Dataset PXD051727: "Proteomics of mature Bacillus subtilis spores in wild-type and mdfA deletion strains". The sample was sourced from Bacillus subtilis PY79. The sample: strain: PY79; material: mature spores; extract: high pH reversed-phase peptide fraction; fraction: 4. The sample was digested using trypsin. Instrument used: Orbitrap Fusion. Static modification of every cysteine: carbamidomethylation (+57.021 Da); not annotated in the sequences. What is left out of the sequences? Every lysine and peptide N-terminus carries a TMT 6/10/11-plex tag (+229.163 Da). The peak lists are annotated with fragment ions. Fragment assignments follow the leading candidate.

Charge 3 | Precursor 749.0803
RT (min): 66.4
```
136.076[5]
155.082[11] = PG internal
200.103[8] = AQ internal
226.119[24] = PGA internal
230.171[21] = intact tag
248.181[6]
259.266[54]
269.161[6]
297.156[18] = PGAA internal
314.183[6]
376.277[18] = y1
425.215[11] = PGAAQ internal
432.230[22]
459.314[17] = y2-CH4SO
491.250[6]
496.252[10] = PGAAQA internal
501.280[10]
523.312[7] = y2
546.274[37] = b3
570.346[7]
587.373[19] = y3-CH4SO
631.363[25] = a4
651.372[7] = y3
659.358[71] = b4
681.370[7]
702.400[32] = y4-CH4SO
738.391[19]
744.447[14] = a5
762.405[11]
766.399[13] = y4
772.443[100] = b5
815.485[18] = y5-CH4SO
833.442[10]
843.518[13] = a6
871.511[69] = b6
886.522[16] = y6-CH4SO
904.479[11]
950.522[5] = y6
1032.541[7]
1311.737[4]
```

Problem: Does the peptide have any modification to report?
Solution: Yes. Modification(s): oxidation on M16.

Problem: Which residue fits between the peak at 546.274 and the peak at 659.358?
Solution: A difference of 113.084 is observed; it matches leucine or isoleucine (L/I), residue mass 113.084.

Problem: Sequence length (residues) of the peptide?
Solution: Residues: 17.

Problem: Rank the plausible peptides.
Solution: SNDLLVPGAAQAIDQM[+15.9949]K
Estimated probability: 99%
Next best: none in contention

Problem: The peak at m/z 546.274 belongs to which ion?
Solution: m/z 546.274 is due to b3, that is, the first 3 residues (SND), charge 1+.